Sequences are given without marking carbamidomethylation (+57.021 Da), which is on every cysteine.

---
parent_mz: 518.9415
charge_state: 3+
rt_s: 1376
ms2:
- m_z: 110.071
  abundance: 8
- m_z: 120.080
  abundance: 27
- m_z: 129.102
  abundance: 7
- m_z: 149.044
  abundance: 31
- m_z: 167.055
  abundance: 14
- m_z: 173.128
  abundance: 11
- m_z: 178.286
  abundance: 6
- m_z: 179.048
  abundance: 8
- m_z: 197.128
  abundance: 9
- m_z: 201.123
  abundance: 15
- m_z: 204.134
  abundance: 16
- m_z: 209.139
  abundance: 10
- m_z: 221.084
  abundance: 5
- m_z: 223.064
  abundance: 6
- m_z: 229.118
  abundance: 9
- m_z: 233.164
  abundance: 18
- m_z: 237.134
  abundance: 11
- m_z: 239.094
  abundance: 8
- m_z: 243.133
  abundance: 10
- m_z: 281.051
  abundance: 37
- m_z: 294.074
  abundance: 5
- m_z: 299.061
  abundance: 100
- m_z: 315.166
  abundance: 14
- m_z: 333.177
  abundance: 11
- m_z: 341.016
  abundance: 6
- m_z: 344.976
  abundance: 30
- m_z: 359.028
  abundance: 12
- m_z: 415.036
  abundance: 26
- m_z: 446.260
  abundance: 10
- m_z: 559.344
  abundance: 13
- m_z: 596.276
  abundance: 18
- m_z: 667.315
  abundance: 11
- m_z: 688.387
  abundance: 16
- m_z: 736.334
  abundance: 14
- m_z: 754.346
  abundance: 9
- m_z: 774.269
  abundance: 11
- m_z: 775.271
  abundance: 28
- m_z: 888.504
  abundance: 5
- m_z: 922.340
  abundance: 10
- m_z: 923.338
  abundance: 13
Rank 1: HVSTGGGASLELLEGK, 0.99
Modified residues: none
Precursor error: -1.5 ppm
Backbone bonds with an ion: 9 of 15
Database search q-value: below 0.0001
Neutral mass: 1553.803 Da
Peak identities: 204.13 [y2], 333.18 [y3], 446.26 [y4], 559.34 [y5], 688.39 [y6], 888.50 [y8], 237.13 [b2], 596.28 [b7], 667.32 [b8], 754.35 [b9], 129.10 [y1-18], 315.17 [y3-18], 736.33 [b9-18], 209.14 [a2], 110.07 [imm(H)]

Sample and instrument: Source organism: Homo sapiens. Conditions of this sample: material: conditioned medium; strain: leader subpopulation. The digest was prepared with trypsin. The mass spectrometer used was Thermo Orbitrap Fusion Lumos Tribrid, with HCD as the fragmentation method.